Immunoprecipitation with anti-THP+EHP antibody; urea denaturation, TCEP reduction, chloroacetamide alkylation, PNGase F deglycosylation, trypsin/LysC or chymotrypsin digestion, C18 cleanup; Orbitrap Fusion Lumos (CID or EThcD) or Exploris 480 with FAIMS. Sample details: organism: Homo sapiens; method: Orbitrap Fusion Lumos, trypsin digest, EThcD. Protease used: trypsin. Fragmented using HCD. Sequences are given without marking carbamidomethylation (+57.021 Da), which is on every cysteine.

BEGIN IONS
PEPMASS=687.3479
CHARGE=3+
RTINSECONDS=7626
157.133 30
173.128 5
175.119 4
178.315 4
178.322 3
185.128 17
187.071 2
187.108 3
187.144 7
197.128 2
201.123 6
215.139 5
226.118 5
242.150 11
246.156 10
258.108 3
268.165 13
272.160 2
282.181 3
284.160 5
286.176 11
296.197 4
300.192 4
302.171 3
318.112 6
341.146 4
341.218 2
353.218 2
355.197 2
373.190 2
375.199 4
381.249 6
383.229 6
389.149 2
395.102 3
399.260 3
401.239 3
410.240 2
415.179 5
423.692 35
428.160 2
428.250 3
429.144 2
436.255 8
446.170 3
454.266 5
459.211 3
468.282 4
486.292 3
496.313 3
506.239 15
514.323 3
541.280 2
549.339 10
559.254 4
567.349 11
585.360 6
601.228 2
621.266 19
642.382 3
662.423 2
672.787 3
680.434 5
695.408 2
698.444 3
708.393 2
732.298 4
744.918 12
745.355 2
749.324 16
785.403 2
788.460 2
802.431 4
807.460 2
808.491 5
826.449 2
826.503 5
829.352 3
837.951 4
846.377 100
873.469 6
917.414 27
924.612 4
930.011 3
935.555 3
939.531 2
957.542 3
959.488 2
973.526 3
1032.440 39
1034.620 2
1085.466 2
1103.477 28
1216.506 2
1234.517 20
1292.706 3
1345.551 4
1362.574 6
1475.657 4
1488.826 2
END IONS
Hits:
- AITISVLQMADAPQDMEAR (confidence 0.90)
PTMs: none; Formula: C86H146N24O30S2; Precursor error: +6.8 ppm; Matched intensity: 81%; Cleavages seen: 17 of 18; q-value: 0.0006; Order not shown by the fragments: A1-I2
Peak identities: 175.119 [y(1)], 246.156 [y(2)], 375.199 [y(3)], 506.239 [y(4)], 621.266 [y(5)], 749.324 [y(6)], 846.377 [y(7)], 423.692 [y(7)++], 917.414 [y(8)], 459.211 [y(8)++], 1032.440 [y(9)], 1103.477 [y(10)], 1234.517 [y(11)], 1362.574 [y(12)], 1475.657 [y(13)], 185.128 [b(2)], 286.176 [b(3)], 399.260 [b(4)], 486.292 [b(5)], 585.360 [b(6)], 698.444 [b(7)], 826.503 [b(8)], 957.542 [b(9)], 732.298 [y(6)-NH3], 829.352 [y(7)-NH3], 415.179 [y(7)-NH3++], 1085.466 [y(10)-H2O], 1216.506 [y(11)-H2O], 1345.551 [y(12)-NH3], 672.787 [y(12)-H2O++], 268.165 [b(3)-H2O], 381.249 [b(4)-H2O], 468.282 [b(5)-H2O], 567.349 [b(6)-H2O], 680.434 [b(7)-H2O], 808.491 [b(8)-H2O], 939.531 [b(9)-H2O], 157.133 [a(2)], 173.128 [internal IS-CO], 187.071 [internal AD], 187.108 [internal SV], 187.144 [internal IT-CO], 197.128 [internal IT-H2O], 201.123 [internal IS], 215.139 [internal IT], 226.118 [internal PQ], 242.150 [internal LQ], 258.108 [internal ADA], 282.181 [internal ISV-H2O], 284.160 [internal TIS-H2O], 300.192 [internal ISV], 302.171 [internal TIS], 318.112 [internal MAD], 341.146 [internal PQD], 341.218 [internal VLQ], 373.190 [internal LQM], 389.149 [internal MADA], 401.239 [internal TISV], 428.250 [internal SVLQ], 446.170 [internal QMAD], 601.228 [internal PQDME]